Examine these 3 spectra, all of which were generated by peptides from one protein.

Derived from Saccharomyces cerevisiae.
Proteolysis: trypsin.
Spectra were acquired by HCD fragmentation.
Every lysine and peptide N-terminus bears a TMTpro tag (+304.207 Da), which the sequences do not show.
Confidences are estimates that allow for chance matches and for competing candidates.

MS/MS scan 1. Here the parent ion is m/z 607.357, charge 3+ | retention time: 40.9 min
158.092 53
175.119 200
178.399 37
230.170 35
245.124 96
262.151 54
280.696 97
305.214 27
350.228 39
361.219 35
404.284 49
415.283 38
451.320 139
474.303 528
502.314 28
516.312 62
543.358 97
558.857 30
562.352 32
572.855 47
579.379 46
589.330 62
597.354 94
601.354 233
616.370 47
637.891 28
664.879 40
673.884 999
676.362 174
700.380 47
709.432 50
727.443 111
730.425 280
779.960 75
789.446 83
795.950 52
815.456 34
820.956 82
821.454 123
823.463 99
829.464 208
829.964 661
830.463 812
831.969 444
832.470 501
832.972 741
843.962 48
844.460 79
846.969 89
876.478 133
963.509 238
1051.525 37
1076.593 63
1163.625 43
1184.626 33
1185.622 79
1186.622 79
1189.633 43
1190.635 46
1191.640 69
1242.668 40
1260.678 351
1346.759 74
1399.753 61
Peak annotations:
673.884  b10++
474.303  y4
1260.678  y12
730.425  b11++
963.509  y9
601.354  parent-H2O+++
175.119  y1
676.362  y6
876.478  y8
727.443  b4-NH3
543.358  b2-NH3
280.696  b2++
245.124  y2-NH3
789.446  y7
779.960  b12++
1346.759  b10
1076.593  y10
516.312  b7++
589.330  y5
1399.753  y13-NH3
262.151  y2
158.092  y1-NH3
404.284  b1
572.855  b8++
616.370  b9++
700.380  y13-NH3++
1163.625  y11
664.879  b10-H2O++
1242.668  y12-H2O
361.219  y3
305.214  intact tag
Proposed peptide: VRPSLSSLSDLVSR [near certain, 99%]

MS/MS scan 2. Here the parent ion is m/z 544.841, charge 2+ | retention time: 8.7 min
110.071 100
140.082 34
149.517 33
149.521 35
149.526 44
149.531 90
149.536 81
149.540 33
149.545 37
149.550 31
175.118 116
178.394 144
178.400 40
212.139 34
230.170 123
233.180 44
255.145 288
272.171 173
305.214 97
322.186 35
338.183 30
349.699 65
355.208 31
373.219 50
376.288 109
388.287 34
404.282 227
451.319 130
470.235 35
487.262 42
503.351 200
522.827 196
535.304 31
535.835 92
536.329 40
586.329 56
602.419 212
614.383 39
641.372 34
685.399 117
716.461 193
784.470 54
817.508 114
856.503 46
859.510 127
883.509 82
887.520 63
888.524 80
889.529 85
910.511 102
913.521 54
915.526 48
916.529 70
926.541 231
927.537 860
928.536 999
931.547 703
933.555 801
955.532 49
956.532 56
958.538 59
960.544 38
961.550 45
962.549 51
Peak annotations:
255.145  y2-NH3
404.282  b1
602.419  b3
503.351  b2
716.461  b4
272.171  y2
685.399  y6
175.118  y1
817.508  b5
376.288  a1
305.214  intact tag
535.835  parent-H2O++
586.329  y5
373.219  y3
487.262  y4
536.329  parent-NH3++
470.235  y4-NH3
355.208  y3-H2O
Proposed peptide: VVVNTPR [near certain, 99%]

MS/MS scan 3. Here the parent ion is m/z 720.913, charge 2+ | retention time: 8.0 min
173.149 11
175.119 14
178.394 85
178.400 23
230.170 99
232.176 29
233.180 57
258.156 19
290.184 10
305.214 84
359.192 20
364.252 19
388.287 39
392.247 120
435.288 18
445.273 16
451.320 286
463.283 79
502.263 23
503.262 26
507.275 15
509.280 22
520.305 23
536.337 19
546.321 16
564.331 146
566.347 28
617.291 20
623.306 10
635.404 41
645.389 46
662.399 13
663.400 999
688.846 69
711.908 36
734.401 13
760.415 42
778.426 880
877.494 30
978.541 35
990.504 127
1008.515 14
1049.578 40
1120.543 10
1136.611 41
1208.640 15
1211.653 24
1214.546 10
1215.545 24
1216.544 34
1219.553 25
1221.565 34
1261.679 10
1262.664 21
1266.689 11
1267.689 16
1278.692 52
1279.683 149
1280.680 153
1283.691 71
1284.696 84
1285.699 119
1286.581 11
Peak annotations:
663.400  b4
778.426  b5
451.320  y1
564.331  b3
990.504  b7
392.247  b1
305.214  intact tag
463.283  b2
645.389  b4-H2O
760.415  b5-H2O
635.404  a4
1049.578  y7
711.908  parent-H2O++
978.541  y6
877.494  y5
566.347  y2
364.252  a1
536.337  a3
435.288  a2
445.273  b2-H2O
546.321  b3-H2O
Proposed peptide: SATVDPDK [near certain, 99%]

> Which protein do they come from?
Nucleolar protein NET1 (NET1, P47035).

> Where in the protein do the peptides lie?
SATVDPDK (280-287), VVVNTPR (1013-1019), VRPSLSSLSDLVSR (1079-1092).

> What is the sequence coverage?
Sequence coverage is 2% (29 of 1189 residues).